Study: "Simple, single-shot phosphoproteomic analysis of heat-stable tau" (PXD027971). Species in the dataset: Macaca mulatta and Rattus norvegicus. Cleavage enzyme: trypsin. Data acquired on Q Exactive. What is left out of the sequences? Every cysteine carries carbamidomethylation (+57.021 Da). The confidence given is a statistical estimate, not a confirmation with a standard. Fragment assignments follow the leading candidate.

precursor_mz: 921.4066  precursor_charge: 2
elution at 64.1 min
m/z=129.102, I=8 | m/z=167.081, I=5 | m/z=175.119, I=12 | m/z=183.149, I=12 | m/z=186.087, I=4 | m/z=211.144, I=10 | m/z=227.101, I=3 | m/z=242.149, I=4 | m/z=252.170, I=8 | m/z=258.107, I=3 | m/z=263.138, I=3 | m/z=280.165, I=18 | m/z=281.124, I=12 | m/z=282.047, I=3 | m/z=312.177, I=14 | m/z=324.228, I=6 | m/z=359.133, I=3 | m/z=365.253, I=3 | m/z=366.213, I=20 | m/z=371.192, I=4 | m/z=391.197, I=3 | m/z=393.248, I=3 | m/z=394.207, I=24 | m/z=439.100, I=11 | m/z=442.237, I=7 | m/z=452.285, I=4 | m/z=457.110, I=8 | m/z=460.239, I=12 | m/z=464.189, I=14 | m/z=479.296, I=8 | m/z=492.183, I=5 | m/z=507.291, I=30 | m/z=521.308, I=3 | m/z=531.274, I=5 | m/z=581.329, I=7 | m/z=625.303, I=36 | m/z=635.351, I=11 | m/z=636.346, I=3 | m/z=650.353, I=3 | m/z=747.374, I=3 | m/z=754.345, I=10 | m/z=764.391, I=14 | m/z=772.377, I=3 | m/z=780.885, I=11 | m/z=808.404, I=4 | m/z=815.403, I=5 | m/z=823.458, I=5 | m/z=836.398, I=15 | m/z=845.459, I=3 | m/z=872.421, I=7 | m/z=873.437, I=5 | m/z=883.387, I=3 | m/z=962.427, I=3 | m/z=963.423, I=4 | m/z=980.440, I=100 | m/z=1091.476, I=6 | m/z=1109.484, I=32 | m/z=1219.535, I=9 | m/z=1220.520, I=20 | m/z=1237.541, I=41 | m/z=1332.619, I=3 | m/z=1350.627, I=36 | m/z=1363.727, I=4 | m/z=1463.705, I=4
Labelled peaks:
* 175.12 = y1
* 312.18 = y2
* 625.30 = y5
* 754.35 = y6
* 883.39 = y7
* 980.44 = y8
* 1109.48 = y9
* 1237.54 = y10
* 1350.63 = y11
* 1463.71 = y12
* 780.89 = y13^2+
* 282.05 = b3
* 492.18 = b5
* 962.43 = y8-H2O
* 1091.48 = y9-H2O
* 1219.54 = y10-H2O
* 1220.52 = y10-NH3
* 1332.62 = y11-H2O
* 772.38 = y13-NH3^2+
* 281.12 = b4-H3PO4
* 394.21 = b5-H3PO4
* 507.29 = b6-H3PO4
* 635.35 = b7-H3PO4
* 764.39 = b8-H3PO4
* 464.19 = a5
* 872.42 = p-H3PO4^2+
* 183.15 = internal PI-CO
* 211.14 = internal PI
* 227.10 = internal EP
* 242.15 = internal IQ
* 258.11 = internal QE
* 324.23 = internal PII
* 371.19 = internal IQE
* 452.29 = internal PIIQ
* 581.33 = internal PIIQE
Possible peptides:
#1 GGS[Phospho]PIIQEPEEPSEHR (99%)
Modified residues: phosphorylation on S3
Chemical formula: C74H117N22O31P
Calculated monoisotopic mass: 1840.7993 Da
Precursor error: -0.3 ppm
Matched intensity: 74%
Backbone bonds with an ion: 11 of 15
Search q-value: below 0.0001
Precursor neutral mass: 1840.799 Da